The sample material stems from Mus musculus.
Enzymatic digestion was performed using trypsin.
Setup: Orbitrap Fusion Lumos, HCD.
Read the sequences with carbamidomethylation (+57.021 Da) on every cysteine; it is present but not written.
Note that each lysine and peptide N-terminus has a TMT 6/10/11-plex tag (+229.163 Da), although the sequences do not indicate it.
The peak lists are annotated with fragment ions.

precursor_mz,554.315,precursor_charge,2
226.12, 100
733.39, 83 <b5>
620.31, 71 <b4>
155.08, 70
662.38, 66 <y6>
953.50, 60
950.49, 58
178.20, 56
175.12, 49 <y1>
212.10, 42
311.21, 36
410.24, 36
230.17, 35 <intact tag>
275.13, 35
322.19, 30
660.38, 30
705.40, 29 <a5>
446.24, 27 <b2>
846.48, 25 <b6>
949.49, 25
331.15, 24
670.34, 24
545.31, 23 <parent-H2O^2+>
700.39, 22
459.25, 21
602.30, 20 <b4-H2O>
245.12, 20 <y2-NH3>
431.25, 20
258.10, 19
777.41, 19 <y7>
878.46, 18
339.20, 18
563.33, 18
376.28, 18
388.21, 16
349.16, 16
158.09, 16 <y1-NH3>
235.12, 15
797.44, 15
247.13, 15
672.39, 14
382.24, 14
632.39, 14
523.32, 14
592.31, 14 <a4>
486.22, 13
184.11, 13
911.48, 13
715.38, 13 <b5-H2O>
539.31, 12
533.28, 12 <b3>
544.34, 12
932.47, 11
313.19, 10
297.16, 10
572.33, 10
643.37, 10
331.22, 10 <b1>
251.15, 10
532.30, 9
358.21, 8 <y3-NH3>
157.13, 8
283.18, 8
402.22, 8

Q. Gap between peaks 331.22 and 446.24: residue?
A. The step is 115.02; aspartate (D) has residue mass 115.03 and matches it.

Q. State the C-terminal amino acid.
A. Arginine, symbol R.

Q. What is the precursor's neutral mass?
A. 1106.615 Da, where the mass equals 2 times (m/z − 1.00728).

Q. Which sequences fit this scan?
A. TDSSLLSR
Probability correct: 0.99